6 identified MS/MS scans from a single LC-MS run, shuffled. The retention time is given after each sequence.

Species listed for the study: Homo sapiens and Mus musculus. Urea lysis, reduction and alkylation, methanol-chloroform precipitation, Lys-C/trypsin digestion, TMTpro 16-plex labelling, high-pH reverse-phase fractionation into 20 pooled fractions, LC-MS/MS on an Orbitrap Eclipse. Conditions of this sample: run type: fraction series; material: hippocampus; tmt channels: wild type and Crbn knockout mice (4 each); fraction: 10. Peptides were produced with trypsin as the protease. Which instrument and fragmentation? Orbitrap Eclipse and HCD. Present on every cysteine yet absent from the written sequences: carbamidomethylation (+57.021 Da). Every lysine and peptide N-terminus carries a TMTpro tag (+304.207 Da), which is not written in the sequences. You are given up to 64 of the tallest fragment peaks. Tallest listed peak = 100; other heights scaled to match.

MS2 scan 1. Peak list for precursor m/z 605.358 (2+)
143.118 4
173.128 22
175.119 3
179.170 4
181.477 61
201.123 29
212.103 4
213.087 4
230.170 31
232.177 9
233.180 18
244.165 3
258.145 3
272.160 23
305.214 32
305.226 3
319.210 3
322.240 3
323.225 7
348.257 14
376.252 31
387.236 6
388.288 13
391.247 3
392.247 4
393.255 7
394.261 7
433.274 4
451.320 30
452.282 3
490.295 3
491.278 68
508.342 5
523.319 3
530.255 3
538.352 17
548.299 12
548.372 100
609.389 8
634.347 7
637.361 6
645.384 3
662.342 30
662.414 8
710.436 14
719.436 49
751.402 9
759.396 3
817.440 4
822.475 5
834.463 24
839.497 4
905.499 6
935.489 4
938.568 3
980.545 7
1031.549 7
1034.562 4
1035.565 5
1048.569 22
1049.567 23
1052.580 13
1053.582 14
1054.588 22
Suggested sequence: ADGGGPK
Probability: 0.98
Fragment matches:
548.372,y2
491.278,b2
719.436,y5
305.214,intact tag
376.252,b1
662.342,b5
451.320,y1
834.463,y6
348.257,a1
548.299,b3
662.414,y4
634.347,a5
817.440,y6-17
212.103,internal GGP
759.396,b6
645.384,y4-17
RT: 53.9 min

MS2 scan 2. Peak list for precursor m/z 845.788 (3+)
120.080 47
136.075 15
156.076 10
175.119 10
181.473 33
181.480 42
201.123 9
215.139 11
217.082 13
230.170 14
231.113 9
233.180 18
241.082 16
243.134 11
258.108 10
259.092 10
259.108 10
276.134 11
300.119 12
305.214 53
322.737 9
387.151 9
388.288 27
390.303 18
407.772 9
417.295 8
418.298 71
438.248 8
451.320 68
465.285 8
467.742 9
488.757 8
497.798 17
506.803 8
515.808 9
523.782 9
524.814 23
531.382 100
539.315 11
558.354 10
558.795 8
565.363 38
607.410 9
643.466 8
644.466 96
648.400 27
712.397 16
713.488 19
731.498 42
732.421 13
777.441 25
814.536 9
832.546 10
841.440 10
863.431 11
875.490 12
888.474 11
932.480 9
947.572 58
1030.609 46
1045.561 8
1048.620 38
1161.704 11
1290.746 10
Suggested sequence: LILSTDTLEEFQEM(ox)NK
Probability: 0.99
Fragment matches:
531.382,b2
644.466,b3
418.298,b1
451.320,y1
947.572,b6
305.214,intact tag
120.080,immonium F
1030.609,b7-18
731.498,b4
1048.620,b7
565.363,y2
648.400,y3-64
777.441,y4-64
713.488,b4-18
390.303,a1
712.397,y3
241.082,internal EE-18
217.082,internal TD
215.139,internal TL
1161.704,b8
276.134,internal FQ
243.134,internal LE
258.108,internal QE
841.440,y4
259.092,internal EE
832.546,b5
1290.746,b9
201.123,internal LS
814.536,b5-18
RT: 146.2 min

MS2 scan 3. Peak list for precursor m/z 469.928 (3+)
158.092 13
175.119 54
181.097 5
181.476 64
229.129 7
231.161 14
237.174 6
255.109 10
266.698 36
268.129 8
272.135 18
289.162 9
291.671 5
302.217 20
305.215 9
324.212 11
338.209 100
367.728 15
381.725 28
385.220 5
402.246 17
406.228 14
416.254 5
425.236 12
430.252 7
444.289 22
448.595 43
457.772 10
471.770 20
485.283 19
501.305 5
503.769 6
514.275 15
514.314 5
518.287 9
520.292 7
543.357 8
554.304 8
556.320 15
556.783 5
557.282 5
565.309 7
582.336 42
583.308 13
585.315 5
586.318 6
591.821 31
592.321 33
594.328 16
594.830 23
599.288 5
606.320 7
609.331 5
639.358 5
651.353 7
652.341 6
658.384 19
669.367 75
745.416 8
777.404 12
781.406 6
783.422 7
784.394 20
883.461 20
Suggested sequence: RVDSPM(ox)LNR
Probability: 0.99
Fragment matches:
338.209,b3^2+
669.367,y6-64
175.119,y1
448.595,prec-64^3+
582.336,y5-64
381.725,b4^2+
784.394,y7-64
883.461,y8-64
658.384,b3-17
485.283,y4-64
272.135,y2-17
402.246,y3
231.161,b1^2+
158.092,y1-17
289.162,y2
305.215,intact tag
543.357,b2-17
745.416,b4-17
430.252,b5^2+
503.769,b6^2+
385.220,y3-17
RT: 59.6 min

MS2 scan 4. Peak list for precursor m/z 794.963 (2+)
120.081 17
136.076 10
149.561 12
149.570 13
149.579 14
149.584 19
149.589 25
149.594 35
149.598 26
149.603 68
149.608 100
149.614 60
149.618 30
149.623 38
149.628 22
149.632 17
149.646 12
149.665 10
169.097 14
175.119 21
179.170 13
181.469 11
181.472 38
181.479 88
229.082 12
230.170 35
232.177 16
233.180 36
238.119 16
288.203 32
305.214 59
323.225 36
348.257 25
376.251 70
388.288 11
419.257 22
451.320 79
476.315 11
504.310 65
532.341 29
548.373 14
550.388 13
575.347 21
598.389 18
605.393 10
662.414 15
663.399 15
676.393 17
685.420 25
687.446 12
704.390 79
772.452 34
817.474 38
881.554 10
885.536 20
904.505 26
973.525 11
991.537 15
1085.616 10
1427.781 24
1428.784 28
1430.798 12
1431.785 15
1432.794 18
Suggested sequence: AQAELSSFK
Probability: 0.99
Fragment matches:
704.390,b4
451.320,y1
376.251,b1
504.310,b2
305.214,intact tag
817.474,b5
772.452,y4
904.505,b6
685.420,y3
348.257,a1
575.347,b3
885.536,y5
598.389,y2
676.393,a4
120.081,immonium F
991.537,b7
973.525,b7-18
476.315,a2
1085.616,y7
RT: 103.6 min

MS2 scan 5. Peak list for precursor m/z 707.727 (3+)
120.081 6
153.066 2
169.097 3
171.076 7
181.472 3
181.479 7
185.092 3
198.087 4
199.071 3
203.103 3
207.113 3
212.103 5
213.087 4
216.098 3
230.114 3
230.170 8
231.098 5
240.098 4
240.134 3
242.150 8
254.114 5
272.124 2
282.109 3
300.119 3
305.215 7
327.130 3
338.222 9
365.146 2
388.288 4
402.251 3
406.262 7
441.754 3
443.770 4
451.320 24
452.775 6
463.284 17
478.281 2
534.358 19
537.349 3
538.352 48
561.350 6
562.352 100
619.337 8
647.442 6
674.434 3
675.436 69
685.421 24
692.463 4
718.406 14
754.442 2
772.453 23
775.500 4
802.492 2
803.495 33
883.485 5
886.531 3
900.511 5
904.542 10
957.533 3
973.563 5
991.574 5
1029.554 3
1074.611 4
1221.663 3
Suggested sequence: TGVIQTSTEQSFSK
Probability: 0.99
Fragment matches:
562.352,b3
675.436,b4
538.352,y2
803.495,b5
451.320,y1
685.421,y3
772.453,y4
534.358,a3
463.284,b2
904.542,b6
242.150,internal IQ
305.215,intact tag
406.262,b1
120.081,immonium F
647.442,a4
900.511,y5
973.563,b7-18
212.103,internal QT-18
231.098,internal TE
991.574,b7
883.485,y5-17
213.087,internal TE-18
775.500,a5
198.087,internal QS-18
1074.611,b8-18
230.114,internal QT
203.103,internal TE-28
886.531,b6-18
1221.663,b9
1029.554,y6
441.754,y5-18^2+
216.098,internal QS
754.442,y4-18
RT: 100.2 min

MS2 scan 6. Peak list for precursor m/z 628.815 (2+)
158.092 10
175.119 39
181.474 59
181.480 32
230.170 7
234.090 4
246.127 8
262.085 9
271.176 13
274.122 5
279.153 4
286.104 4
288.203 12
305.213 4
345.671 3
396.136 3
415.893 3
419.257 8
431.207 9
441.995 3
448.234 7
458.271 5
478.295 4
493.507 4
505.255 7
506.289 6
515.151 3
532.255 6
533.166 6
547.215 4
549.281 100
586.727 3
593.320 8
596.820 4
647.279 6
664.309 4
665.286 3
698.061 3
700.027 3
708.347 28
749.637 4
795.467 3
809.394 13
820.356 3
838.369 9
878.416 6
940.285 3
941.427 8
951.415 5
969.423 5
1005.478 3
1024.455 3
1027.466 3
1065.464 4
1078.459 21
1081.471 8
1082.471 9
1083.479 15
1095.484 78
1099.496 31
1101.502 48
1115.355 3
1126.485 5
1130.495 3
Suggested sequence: NSSDTCLR
Probability: 0.99
Fragment matches:
549.281,y4
175.119,y1
708.347,b4
809.394,b5
271.176,y2-17
288.203,y2
158.092,y1-17
431.207,y3-17
838.369,y7
593.320,b3
419.257,b1
941.427,a6
448.234,y3
532.255,y4-17
647.279,y5-17
506.289,b2
969.423,b6
951.415,b6-18
305.213,intact tag
664.309,y5
478.295,a2
820.356,y7-18
RT: 44.3 min